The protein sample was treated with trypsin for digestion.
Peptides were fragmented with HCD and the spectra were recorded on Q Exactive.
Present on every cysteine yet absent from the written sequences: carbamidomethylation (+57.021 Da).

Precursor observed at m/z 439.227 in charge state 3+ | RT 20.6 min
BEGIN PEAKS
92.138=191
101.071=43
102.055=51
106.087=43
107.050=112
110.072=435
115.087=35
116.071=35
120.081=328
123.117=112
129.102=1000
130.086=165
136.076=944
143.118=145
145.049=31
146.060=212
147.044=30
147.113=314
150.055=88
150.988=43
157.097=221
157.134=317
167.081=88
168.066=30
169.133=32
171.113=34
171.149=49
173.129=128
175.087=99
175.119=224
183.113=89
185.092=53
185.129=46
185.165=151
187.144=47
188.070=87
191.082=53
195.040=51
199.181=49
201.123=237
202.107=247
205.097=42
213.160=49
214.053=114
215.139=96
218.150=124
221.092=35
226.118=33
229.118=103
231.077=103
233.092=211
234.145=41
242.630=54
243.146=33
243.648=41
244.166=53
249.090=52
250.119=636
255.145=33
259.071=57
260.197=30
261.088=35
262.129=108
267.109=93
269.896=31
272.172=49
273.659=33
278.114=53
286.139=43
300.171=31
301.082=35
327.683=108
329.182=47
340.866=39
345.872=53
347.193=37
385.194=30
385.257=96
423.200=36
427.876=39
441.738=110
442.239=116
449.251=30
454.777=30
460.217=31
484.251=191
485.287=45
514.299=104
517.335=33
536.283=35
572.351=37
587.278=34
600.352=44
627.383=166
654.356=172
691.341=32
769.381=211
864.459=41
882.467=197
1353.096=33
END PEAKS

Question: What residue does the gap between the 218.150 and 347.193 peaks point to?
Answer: The peaks are 129.043 apart, matching glutamate (E) with residue mass 129.043.

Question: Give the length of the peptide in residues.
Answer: It has 12 residues.

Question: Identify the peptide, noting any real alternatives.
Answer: NYGVLDGIHEAK (99%)

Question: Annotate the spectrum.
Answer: 129.102 (y1-H2O), 136.076 (imm Y), 250.119 (a2), 110.072 (imm H), 147.113 (y1), 201.123 (y2-NH3), 769.381 (y7), 882.467 (y8), 484.251 (y4), 654.356 (y6), 130.086 (y1-NH3), 218.150 (y2), 442.239 (y8^2 M+1), 441.738 (y8^2), 327.683 (y6^2), 242.630 (y4^2), 278.114 (b2), 102.055 (imm E), 329.182 (y3-H2O), 286.139 (int LDG), 864.459 (y8-H2O), 347.193 (y3), 423.200 (int DGIH), 261.088 (b2-NH3), 385.194 (y7^2)

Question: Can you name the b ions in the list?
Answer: b2.